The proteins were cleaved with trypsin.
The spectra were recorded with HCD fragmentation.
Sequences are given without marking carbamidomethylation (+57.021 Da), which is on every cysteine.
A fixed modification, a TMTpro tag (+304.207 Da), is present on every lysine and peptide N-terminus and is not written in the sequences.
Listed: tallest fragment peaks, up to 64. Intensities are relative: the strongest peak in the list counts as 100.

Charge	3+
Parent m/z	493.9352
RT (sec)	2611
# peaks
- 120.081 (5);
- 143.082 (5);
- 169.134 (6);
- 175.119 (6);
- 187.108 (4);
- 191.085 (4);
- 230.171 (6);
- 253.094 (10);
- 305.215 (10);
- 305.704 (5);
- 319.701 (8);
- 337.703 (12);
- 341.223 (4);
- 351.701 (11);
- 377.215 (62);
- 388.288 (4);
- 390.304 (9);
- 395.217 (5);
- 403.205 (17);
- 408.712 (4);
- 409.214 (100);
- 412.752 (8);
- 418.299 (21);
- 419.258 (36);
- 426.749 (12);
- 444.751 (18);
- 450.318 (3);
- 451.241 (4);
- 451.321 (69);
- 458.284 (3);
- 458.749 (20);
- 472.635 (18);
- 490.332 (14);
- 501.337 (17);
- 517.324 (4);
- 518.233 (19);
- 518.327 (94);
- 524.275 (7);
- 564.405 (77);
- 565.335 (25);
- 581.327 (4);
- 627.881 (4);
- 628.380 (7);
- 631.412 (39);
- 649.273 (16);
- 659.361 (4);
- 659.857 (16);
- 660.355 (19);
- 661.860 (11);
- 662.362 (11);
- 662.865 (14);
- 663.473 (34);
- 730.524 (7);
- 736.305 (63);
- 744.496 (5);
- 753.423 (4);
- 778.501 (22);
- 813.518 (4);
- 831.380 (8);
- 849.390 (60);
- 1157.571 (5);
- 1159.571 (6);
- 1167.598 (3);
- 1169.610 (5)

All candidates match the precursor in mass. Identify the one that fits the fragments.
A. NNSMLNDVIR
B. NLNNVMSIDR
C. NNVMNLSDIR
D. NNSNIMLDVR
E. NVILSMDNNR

It's E: NVILSMDNNR.

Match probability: 99%
Assignments: 175.119 y1; 403.205 y3; 518.233 y4; 649.273 y5; 736.305 y6; 849.390 y7; 419.258 b1; 518.327 b2; 631.412 b3; 744.496 b4; 831.380 y7-H2O; 813.518 b5-H2O; 490.332 a2; 305.215 whole tag